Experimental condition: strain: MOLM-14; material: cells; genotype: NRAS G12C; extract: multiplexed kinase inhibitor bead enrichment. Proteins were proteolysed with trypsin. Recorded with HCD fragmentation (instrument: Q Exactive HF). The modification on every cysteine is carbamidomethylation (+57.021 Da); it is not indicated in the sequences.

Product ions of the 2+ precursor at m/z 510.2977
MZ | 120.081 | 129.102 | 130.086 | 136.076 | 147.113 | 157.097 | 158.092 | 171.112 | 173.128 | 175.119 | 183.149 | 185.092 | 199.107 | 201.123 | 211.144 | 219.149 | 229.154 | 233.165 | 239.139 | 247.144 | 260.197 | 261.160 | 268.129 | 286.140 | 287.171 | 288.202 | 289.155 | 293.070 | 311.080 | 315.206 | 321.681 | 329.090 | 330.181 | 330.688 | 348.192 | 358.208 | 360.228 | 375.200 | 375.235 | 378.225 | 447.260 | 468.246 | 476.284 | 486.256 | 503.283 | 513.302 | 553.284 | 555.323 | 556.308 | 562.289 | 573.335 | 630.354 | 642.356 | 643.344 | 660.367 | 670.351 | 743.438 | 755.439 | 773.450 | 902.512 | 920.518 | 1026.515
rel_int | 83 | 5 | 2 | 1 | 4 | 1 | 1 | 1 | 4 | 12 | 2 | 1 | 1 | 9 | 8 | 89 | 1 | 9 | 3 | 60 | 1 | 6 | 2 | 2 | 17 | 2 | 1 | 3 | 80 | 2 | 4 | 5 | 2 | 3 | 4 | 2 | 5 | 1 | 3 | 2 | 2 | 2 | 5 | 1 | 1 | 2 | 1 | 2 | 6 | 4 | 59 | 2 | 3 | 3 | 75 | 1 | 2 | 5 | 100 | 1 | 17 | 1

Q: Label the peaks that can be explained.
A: 175.119 is y1 | 288.202 is y2 | 375.235 is y3 | 476.284 is y4 | 573.335 is y5 | 287.171 is y5++ | 660.367 is y6 | 330.688 is y6++ | 773.450 is y7 | 920.518 is y8 | 247.144 is b2 | 360.228 is b3 | 447.260 is b4 | 158.092 is y1-NH3 | 358.208 is y3-NH3 | 555.323 is y5-H2O | 556.308 is y5-NH3 | 642.356 is y6-H2O | 643.344 is y6-NH3 | 321.681 is y6-H2O++ | 755.439 is y7-H2O | 378.225 is y7-H2O++ | 902.512 is y8-H2O | 219.149 is a2 | 157.097 is int. SP-CO | 171.112 is int. PT-CO | 173.128 is int. LS-CO | 185.092 is int. SP | 199.107 is int. PT | 201.123 is int. LS | 233.165 is int. FL-CO | 261.160 is int. FL | 268.129 is int. SPT-H2O | 286.140 is int. SPT | 330.181 is int. FLS-H2O | 348.192 is int. FLS | 120.081 is imm F

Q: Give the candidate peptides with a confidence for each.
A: VFLSPTSLR
Confidence: confident
Other candidates: nothing close

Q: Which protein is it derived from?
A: Proto-oncogene tyrosine-protein kinase receptor Ret (RET, P07949), residues 125 to 133.

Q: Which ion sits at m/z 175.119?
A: The ion at m/z 175.119 is y1, corresponding to the last residue (R), charge 1+.

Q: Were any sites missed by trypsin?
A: Count: 0.

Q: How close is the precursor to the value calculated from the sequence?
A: The m/z should be 510.2978 in theory, so the error is -0.3 ppm.